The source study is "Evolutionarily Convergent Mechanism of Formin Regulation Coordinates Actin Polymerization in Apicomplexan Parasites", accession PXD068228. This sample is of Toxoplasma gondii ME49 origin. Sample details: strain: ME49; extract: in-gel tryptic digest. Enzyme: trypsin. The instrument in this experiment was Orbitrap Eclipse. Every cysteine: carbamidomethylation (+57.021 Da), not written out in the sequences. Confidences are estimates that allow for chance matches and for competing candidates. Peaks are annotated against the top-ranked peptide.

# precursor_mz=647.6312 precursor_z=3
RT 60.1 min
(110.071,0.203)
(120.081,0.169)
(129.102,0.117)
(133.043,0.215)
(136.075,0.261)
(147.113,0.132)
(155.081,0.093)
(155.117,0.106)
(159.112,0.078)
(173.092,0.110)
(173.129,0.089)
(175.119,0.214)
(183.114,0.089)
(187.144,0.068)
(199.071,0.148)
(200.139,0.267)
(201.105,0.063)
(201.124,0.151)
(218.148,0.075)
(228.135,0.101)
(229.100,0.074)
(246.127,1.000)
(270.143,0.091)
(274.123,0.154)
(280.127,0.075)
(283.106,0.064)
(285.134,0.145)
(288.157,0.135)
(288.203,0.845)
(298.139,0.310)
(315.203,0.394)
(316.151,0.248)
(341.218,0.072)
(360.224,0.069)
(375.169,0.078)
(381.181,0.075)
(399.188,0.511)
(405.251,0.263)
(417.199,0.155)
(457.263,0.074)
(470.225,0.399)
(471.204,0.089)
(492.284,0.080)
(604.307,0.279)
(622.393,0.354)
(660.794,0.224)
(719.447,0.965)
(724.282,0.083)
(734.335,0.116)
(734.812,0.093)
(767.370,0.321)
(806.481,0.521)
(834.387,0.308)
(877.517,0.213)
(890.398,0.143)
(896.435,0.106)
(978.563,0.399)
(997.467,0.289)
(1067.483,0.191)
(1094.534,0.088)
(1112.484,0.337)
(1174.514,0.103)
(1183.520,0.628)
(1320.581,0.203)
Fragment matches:
110.071,H immonium
120.081,F immonium
133.043,a1
136.075,Y immonium
173.129,internal TV-CO
175.119,y1
183.114,internal TV-H2O
201.124,internal TV
246.127,a2
274.123,b2
285.134,internal FH
288.203,y2
298.139,internal SDI-H2O
316.151,internal SDI
375.169,b3
604.307,y5
660.794,y11(2+)
734.335,y12(2+)
767.370,y6
834.387,y14(2+)
997.467,y8
1112.484,y9
1174.514,b10
1183.520,y10
1320.581,y11
Proposed sequence: CLTVFHADTEYNSDIR
Probability: 99%
Modified residues: only the fixed ones; Intensity explained: 49%; From protein: isoleucine--tRNA ligase (TGME49_207640, S8FC74); Taxon: Toxoplasma gondii; Residues whose order the peaks leave open: C1-L2, T9-E10, N12-D14